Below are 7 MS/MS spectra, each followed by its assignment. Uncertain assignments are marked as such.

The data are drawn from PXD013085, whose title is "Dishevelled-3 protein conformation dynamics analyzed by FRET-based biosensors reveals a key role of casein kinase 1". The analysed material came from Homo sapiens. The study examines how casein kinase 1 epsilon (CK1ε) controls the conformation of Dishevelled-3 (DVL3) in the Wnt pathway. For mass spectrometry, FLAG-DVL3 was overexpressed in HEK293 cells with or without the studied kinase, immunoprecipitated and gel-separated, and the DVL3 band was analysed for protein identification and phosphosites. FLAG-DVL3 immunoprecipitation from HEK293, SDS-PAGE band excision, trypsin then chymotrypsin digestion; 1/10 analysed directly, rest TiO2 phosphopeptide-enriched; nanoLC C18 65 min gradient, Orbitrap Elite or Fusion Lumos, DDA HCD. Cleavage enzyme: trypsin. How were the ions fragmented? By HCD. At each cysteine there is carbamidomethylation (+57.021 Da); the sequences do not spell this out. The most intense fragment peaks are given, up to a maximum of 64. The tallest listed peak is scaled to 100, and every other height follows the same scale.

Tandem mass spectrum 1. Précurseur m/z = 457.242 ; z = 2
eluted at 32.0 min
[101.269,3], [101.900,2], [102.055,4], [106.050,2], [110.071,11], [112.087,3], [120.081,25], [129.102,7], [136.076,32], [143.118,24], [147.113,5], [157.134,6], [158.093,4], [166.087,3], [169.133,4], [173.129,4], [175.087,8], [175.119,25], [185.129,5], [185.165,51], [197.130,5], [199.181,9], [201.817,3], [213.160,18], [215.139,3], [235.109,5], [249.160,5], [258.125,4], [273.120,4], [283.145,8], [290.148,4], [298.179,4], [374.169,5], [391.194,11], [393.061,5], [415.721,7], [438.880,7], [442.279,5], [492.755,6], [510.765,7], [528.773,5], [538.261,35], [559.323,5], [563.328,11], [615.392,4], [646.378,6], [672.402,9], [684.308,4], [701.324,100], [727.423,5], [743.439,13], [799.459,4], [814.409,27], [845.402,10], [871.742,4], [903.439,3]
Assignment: VLYFTDR
Estimated confidence: very strong, 99%
Calculated mass: 912.4705 Da
Bond coverage: 6 of 6
Fragment ions: imm. R-NH3 (112.087); imm. F (120.081); imm. Y (136.076); y1-NH3+ (158.093); y1+ (175.119); a2+ (185.165); b2+ (213.160); y2-NH3+ (273.120); y2+ (290.148); y3-NH3+ (374.169); y3+ (391.194); y4+ (538.261); y5+ (701.324); y6+ (814.409)

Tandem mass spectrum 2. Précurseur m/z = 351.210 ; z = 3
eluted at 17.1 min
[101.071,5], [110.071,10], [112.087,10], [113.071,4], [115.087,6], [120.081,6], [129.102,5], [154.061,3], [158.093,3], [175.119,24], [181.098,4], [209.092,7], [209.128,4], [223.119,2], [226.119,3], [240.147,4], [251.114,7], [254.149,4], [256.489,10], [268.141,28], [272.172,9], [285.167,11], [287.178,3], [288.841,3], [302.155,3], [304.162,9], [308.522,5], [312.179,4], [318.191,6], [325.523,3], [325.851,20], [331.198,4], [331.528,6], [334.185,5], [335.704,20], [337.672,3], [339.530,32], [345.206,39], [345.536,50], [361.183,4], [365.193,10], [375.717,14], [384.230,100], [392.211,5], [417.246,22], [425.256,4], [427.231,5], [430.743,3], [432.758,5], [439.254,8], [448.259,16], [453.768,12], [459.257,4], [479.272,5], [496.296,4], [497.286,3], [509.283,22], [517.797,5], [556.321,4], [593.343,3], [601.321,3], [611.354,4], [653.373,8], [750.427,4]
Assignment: QRPPRLER
Estimated confidence: very strong, 98%
Calculated mass: 1050.6047 Da
Bond coverage: 7 of 7
Fragment ions: a1+ (101.071); imm. R-NH3 (112.087); y1-NH3+ (158.093); y1+ (175.119); y3++ (209.128); y6+++ (256.489); b2-NH3+ (268.141); b2+ (285.167); y4++ (287.178); y2+ (304.162); y7+++ (308.522); b5++ (318.191); y5++ (335.704); prec-H2O+++ (345.206); prec-NH3+++ (345.536); b3-NH3+ (365.193); y6-NH3++ (375.717); y6++ (384.230); y3+ (417.246); b7-NH3++ (430.743); b7++ (439.254); y7-NH3++ (453.768); b4+ (479.272); y4-NH3+ (556.321); int(PPRLE) (593.343); y5-NH3+ (653.373); y6-NH3+ (750.427)

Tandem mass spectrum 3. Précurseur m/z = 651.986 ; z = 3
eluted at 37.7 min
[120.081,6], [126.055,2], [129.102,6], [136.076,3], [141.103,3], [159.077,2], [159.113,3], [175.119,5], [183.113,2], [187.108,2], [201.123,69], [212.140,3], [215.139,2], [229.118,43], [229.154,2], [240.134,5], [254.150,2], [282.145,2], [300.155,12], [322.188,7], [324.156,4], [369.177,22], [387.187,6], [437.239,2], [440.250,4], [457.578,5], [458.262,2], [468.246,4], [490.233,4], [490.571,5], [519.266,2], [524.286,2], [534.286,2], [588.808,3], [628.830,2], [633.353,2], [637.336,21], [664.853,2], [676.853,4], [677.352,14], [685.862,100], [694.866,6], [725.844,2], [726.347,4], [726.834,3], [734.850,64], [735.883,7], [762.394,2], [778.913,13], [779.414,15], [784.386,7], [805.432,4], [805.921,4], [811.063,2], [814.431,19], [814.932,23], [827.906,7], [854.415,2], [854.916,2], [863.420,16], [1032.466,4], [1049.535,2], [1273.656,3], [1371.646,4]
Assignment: DLASVPPELTASRQS[Phospho]FR
Estimated confidence: weak, 60%
Other contenders: DLASVPPELTAS[Phospho]RQSFR - very weak, 25%; DLASVPPELT[Phospho]ASRQSFR - very weak, 10%
The fragments leave the site open.
Fragment ions under the best match: imm. F (120.081); int(AS) (159.077); int(SV-CO) (159.113); y1+ (175.119); int(SV) (187.108); a2+ (201.123); int(LT) (215.139); b2+ (229.118); b3-H2O+ (282.145); b3+ (300.155); y2+ (322.188); int(PPE) (324.156); b4-H2O+ (369.177); b4+ (387.187); int(PPEL) (437.239); b5-H2O+ (468.246); y4-H3PO4+ (519.266); y9-H3PO4++ (524.286); y10-H3PO4++ (588.808); y11-H3PO4++ (637.336); y12-H3PO4++ (685.862); y12-H2O++ (725.844); y12++ (734.850); y6-H3PO4+ (762.394); y14-H3PO4++ (778.913); y14-H3PO4++ 13C (779.414); y13++ (784.386); y15-H3PO4++ (814.431); y15-H3PO4++ 13C (814.932); y14++ (827.906); y15-H2O++ (854.415); y15-NH3++ (854.916); y15++ (863.420); y8+ (1032.466); y11-H3PO4+ (1273.656); y11+ (1371.646)

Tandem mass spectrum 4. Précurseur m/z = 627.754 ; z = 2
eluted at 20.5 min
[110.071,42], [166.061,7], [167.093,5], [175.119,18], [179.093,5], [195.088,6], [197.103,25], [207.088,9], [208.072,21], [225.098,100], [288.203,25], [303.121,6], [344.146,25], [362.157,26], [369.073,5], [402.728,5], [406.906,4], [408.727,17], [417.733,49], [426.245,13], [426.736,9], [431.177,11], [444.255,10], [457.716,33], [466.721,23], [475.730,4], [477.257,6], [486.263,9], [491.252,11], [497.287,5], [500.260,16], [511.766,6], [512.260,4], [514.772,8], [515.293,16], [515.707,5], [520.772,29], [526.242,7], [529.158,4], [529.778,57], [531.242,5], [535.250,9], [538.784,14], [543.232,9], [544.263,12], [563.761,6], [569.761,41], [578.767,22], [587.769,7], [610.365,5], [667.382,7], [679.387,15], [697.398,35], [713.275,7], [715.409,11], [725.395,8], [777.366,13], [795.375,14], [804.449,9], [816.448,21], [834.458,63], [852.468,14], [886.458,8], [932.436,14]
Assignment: SHHS[Phospho]LASS[Phospho]LR
Estimated confidence: moderate, 70%
Other contenders: SHHS[Phospho]LAS[Phospho]SLR - very weak, 30%
The fragments leave the site open.
Fragment ions under the best match: imm. H (110.071); y1+ (175.119); a2+ (197.103); b2-H2O+ (207.088); b2+ (225.098); y2+ (288.203); b3-H2O+ (344.146); b3+ (362.157); b4-H3PO4+ (431.177); y4-H3PO4+ (444.255); y8-H3PO4++ (466.721); y5-H3PO4+ (515.293); y8++ (515.707); b4+ (529.158); y9-H3PO4++ (535.250); b5-H3PO4+ (544.263); prec-H3PO4++ (578.767); b6+ (713.275); y7-H3PO4+ (795.375); y8-H3PO4+ (932.436)

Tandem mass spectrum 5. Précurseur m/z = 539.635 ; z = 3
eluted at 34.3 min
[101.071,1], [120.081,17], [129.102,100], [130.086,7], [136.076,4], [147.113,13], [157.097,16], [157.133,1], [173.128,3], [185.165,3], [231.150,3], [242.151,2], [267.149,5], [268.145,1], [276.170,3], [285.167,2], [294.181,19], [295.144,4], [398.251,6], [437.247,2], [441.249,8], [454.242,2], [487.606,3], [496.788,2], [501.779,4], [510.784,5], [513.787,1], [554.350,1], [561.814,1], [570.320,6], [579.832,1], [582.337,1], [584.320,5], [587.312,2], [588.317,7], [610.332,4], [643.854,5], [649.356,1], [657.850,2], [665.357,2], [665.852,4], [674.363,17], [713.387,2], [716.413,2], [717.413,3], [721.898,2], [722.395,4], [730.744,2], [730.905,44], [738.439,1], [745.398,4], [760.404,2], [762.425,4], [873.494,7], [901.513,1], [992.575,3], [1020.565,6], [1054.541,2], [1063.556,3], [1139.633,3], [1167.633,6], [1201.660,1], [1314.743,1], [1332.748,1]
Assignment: GVLQRPSYKFFFK
Estimated confidence: very strong, 99%
Calculated mass: 1615.8875 Da
Bond coverage: 9 of 12
Fragment ions: imm. Q (101.071); imm. F (120.081); a2+ (129.102); y1-NH3+ (130.086); imm. Y (136.076); y1+ (147.113); b2+ (157.097); int(LQ) (242.151); int(FF-CO) (267.149); y2-H2O+ (276.170); int(QR) (285.167); y2+ (294.181); int(FF) (295.144); int(LQR) (398.251); y3+ (441.249); y11+++ (487.606); y4+ (588.317); y9++ (610.332); y10-H2O++ (665.357); y10-NH3++ (665.852); y10++ (674.363); y5+ (716.413); y11-H2O++ (721.898); y11-NH3++ (722.395); y11++ (730.905); y8+ (1063.556); y9-H2O+ (1201.660)

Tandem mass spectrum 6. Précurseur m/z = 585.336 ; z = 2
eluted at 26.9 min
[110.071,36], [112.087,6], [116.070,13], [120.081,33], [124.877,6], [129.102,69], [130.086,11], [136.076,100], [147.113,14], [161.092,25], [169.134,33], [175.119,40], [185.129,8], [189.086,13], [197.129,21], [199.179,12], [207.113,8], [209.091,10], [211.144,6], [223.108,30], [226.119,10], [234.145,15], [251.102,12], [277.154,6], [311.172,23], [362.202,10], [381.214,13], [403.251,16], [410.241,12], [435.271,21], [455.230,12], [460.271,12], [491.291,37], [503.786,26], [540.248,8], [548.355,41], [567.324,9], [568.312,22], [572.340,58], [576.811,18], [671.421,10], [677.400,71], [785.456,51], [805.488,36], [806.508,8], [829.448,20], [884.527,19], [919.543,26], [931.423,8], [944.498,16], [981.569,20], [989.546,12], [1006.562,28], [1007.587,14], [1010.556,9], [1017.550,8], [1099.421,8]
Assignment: none found

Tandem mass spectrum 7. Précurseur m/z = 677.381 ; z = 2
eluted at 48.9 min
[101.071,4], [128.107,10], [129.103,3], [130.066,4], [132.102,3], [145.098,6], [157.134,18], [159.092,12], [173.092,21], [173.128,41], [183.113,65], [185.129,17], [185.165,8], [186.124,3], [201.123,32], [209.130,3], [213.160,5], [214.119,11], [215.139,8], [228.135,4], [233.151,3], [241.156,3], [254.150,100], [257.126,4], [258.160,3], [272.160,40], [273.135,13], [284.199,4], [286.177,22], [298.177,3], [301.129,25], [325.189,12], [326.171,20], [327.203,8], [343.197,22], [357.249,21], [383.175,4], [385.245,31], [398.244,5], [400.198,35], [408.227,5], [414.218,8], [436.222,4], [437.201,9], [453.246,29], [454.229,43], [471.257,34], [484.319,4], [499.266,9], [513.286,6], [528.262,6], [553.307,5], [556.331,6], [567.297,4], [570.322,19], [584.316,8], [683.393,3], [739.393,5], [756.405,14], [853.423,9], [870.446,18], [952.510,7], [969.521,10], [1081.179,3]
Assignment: no confident match